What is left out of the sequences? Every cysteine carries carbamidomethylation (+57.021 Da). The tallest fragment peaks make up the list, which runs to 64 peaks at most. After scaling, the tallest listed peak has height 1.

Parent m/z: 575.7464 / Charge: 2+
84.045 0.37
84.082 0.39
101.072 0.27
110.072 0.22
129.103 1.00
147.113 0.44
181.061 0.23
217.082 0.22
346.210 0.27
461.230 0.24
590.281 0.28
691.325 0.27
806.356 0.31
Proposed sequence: QDTDTEDAQK, almost certain
Molecular formula: C44H71N13O23
Precursor error: -0.3 ppm
Intensity explained: 85%
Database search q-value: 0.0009
Neutral mass: 1149.478 Da
Peaks accounted for: immonium E-H2O (84.045); immonium K-NH3 (84.082); a(1) (101.072); y(1)-H2O (129.103); y(1) (147.113); int(DT) (217.082); y(3) (346.210); y(5) (590.281); y(6) (691.325); y(7) (806.356)

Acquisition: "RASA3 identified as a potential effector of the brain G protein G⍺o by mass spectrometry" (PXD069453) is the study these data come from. Sample origin: Mus musculus. Sample conditions: material: whole brain lysate immunoprecipitate; treatment: anti-Gαo IP, GDP; dose: 100 µM nucleotide; extract: gel plug in-gel tryptic digest. Cleavage enzyme: trypsin. Instrument | Q Exactive Plus.